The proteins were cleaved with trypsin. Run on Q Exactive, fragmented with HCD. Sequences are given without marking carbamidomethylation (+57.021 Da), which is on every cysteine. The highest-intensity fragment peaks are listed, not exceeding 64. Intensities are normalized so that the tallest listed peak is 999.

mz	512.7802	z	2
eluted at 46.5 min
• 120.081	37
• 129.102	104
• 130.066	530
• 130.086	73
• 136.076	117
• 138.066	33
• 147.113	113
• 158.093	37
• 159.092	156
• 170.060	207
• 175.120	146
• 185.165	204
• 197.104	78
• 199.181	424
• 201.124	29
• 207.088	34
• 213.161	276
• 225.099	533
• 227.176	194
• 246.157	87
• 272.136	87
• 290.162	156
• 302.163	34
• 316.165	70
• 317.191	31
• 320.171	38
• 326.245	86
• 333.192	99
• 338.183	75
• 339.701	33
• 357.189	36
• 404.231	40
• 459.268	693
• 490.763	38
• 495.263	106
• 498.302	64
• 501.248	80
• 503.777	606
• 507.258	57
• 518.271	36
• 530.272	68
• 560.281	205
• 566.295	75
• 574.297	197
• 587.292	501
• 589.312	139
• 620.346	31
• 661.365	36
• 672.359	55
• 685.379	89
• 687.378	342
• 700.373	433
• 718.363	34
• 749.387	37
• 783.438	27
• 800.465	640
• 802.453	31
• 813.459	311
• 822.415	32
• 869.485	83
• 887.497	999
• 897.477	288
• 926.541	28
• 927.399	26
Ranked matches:
1. HSLLDGINR [0.99]
Share of listed intensity explained: 50%
Backbone bonds with an ion: 6 of 8
Precursor neutral mass: 1023.546 Da
Order not fixed by the main ion series: G6-N8
Ion assignments: 158.093 y1-NH3; 175.120 y1; 197.104 a2; 199.181 internal LL-CO; 201.124 internal SL; 207.088 b2-H2O; 225.099 b2; 227.176 internal LL; 272.136 y2-NH3; 320.171 b3-H2O; 338.183 b3; 459.268 y4; 503.777 p-H2O^2; 566.295 b5; 574.297 y5; 687.378 y6; 783.438 y7-NH3; 800.465 y7; 869.485 y8-H2O; 887.497 y8